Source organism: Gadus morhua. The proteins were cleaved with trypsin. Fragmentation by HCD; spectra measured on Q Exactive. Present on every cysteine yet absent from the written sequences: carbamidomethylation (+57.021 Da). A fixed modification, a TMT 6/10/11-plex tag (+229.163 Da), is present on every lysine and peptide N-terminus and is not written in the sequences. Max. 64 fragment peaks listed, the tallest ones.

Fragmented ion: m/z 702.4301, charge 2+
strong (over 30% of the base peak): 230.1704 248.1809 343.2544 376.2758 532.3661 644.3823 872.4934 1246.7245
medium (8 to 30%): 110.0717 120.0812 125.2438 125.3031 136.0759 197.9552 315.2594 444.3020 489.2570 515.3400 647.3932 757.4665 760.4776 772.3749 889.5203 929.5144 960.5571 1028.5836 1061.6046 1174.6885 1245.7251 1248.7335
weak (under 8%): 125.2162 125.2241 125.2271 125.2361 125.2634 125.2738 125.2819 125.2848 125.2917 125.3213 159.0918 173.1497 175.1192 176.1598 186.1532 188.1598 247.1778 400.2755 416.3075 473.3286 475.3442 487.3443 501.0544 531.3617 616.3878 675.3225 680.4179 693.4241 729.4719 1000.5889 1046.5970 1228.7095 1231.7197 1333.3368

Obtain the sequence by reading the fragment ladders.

The uncharged mass of the precursor at m/z 702.4301 (2+) is 1402.846 Da.

y series, C-terminal residue first, counted from water plus a proton (19.018):
y1 376.2758: +357.2580 = K(+229.16)
y2 475.3442: +99.0684 = V
y3 532.3661: +57.0219 = G
y4 647.3932: +115.0271 = D
y5 760.4776: +113.0844 = L/I
y6 889.5203: +129.0427 = E
y7 960.5571: +71.0368 = A
y8 1061.6046: +101.0475 = T
Gap between the last y ion and the whole peptide (MH+): 342.25 = L/I with the terminal +229.16

b ions, from the N-terminus, starting at a proton (1.007):
b1 343.2544: +342.2471 = L/I with the terminal +229.16
b2 444.3020: +101.0476 = T
b3 515.3400: +71.0380 = A
b4 644.3823: +129.0423 = E
b5 757.4665: +113.0842 = L/I
b6 872.4934: +115.0269 = D
b7 929.5144: +57.0210 = G
b8 1028.5836: +99.0692 = V
Gap between the last b ion and the whole peptide (MH+, less water): 357.26 = K(+229.16)

Calculated mass 1402.844 Da; matched peptide LTAEIDGVK. Caveat: nothing in these steps tells L from I.

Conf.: near certain, 99%
Fragment ions: 230.1704 [intact tag]; 315.2594 [a1]; 343.2544 [b1]; 376.2758 [y1]; 416.3075 [a2]; 444.3020 [b2]; 475.3442 [y2]; 487.3443 [a3]; 515.3400 [b3]; 532.3661 [y3]; 616.3878 [a4]; 644.3823 [b4]; 647.3932 [y4]; 693.4241 [p-H2O++]; 729.4719 [a5]; 757.4665 [b5]; 760.4776 [y5]; 872.4934 [b6]; 889.5203 [y6]; 929.5144 [b7]; 960.5571 [y7]; 1000.5889 [a8]; 1028.5836 [b8]; 1061.6046 [y8]